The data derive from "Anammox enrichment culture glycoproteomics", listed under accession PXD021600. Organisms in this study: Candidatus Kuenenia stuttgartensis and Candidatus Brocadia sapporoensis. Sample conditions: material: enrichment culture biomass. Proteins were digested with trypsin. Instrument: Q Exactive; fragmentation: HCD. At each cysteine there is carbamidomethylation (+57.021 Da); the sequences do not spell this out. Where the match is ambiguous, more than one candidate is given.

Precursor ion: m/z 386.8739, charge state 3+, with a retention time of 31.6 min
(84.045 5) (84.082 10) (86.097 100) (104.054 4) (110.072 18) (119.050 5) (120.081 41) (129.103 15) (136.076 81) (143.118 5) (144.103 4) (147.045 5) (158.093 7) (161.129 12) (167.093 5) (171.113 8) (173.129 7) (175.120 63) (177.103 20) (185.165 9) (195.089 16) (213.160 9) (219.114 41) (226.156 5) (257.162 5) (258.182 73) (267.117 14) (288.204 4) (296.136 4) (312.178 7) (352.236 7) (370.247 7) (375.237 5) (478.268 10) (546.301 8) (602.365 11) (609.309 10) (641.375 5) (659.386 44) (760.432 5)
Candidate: GFGHTIGNSLR
Estimated probability: 99%
Precursor mass error: +4.9 ppm
Bond coverage: 6 of 10
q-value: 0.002
Protein match: DNA-directed RNA polymerase subunit alpha (rpoA, Q1Q168)
Organism: Kuenenia stuttgartiensis
Neutral mass: 1157.600 Da
Order not shown by the fragments: G1-H4, G7-N8
Explained peaks:
86.097 → immonium L/I
110.072 → immonium H
120.081 → immonium F
143.118 → int. IG-CO
158.093 → y1-NH3
167.093 → int. GH-CO
171.113 → int. IG
175.120 → y1
177.103 → a2
195.089 → int. GH
288.204 → y2
296.136 → int. GHT
375.237 → y3
546.301 → y5
641.375 → y6-H2O
659.386 → y6
760.432 → y7